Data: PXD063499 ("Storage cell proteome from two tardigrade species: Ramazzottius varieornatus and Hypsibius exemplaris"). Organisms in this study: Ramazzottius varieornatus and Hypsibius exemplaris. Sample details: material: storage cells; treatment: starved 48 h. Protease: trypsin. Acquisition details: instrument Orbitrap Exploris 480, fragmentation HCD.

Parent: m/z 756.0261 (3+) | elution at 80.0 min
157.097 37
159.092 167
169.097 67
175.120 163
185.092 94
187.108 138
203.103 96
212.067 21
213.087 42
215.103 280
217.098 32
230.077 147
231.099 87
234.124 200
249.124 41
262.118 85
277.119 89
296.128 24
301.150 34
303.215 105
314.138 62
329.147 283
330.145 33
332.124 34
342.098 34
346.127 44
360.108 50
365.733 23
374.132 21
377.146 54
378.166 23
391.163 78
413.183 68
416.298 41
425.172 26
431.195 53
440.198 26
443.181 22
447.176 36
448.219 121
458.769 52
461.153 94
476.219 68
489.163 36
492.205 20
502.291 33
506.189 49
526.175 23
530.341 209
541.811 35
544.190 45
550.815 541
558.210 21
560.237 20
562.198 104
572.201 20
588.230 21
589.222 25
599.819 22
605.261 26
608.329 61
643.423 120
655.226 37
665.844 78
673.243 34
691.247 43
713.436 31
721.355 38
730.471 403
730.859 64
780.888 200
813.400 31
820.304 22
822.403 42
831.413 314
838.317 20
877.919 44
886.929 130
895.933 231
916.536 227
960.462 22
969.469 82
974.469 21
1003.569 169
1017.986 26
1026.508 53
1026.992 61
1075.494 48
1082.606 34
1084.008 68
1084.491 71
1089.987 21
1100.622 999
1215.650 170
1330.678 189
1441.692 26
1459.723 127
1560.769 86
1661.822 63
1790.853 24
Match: VDNFETTEDDPSWSINIKR (prob. 99%)
Mods: none
Chemical formula: C98H148N26O36
Calculated monoisotopic mass: 2265.0550 Da
Precursor error: +0.7 ppm
Protein match: Vitellogenin (RvY_01073-1, A0A1D1UL42)
Organism: Ramazzottius varieornatus
Observed mass: 2265.056 Da
Stretches of unproven order: none
What each peak is:
m/z 157.097: internal PS-CO
m/z 159.092: imm. W
m/z 175.120: y1
m/z 185.092: internal PS
m/z 187.108: a2
m/z 203.103: internal TT
m/z 213.087: internal DP
m/z 215.103: b2
m/z 230.077: internal DN
m/z 231.099: internal ET
m/z 234.124: internal NF-CO
m/z 249.124: internal FE-CO
m/z 262.118: internal NF
m/z 277.119: internal FE
m/z 301.150: a3
m/z 303.215: y2
m/z 329.147: b3
m/z 346.127: internal TED
m/z 360.108: internal EDD
m/z 365.733: y6²⁺
m/z 377.146: internal DNF
m/z 378.166: internal FET
m/z 391.163: internal NFE
m/z 416.298: y3
m/z 447.176: internal TTED
m/z 448.219: a4
m/z 458.769: y7²⁺
m/z 461.153: internal TEDD
m/z 476.219: b4
m/z 502.291: y8²⁺
m/z 506.189: internal DNFE
m/z 530.341: y4
m/z 541.811: y9-H2O²⁺
m/z 550.815: y9²⁺
m/z 588.230: b5-NH3
m/z 599.819: y10-NH3²⁺
m/z 605.261: b5
m/z 608.329: y10²⁺
m/z 643.423: y5
m/z 665.844: y11²⁺
m/z 713.436: y6-NH3
m/z 721.355: y12-H2O²⁺
m/z 780.888: y13²⁺
m/z 822.403: y14-H2O²⁺
m/z 831.413: y14²⁺
m/z 886.929: y15-H2O²⁺
m/z 895.933: y15²⁺
m/z 916.536: y7
m/z 960.462: y16-H2O²⁺
m/z 969.469: y16²⁺
m/z 1003.569: y8
m/z 1017.986: y17-NH3²⁺
m/z 1075.494: y18-NH3²⁺
m/z 1082.606: y9-H2O
m/z 1084.008: y18²⁺
m/z 1100.622: y9
m/z 1215.650: y10
m/z 1330.678: y11
m/z 1459.723: y12
m/z 1560.769: y13
m/z 1661.822: y14
m/z 1790.853: y15